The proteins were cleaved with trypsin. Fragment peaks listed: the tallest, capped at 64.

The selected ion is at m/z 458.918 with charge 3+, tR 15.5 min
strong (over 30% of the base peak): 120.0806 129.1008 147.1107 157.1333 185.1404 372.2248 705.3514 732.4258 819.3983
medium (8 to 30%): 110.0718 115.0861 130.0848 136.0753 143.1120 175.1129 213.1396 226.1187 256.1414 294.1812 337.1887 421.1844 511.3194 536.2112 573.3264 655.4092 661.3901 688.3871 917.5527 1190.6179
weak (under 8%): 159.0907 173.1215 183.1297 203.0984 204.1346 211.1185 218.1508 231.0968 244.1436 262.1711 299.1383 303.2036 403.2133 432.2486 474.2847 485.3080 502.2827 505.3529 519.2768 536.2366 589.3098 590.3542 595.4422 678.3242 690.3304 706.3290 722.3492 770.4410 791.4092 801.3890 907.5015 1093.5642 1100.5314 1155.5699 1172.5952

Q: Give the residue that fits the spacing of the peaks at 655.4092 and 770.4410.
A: The gap amounts to 115.0318; the matching residue is asparagine (N) with deamidation at residue mass 115.0269.

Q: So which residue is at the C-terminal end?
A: Lysine, written K.

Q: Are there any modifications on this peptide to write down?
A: Yes, this peptide carries deamidation on N7.

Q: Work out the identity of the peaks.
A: 110.0718 is imm(H), 129.1008 is y1-H2O, 130.0848 is y1-NH3, 147.1107 is y1, 157.1333 is a2, 372.2248 is y3, 421.1844 is int(PGEH), 485.3080 is y4, 536.2112 is int(PGEHN[+0.9840]), 655.4092 is y6, 770.4410 is y7, 907.5015 is y8, 1093.5642 is y10, 1190.6179 is y11

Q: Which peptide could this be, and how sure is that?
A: AIPGEHN[+0.9840]GIIPQK (prob. 0.99)

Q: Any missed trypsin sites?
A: No, none.

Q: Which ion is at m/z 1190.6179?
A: The ion y11 gives the peak at m/z 1190.6179; it corresponds to the last 11 residues (PGEHNGIIPQK), charge 1+.

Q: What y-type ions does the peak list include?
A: y1, y3, y4, y6, y7, y8, y10 and y11.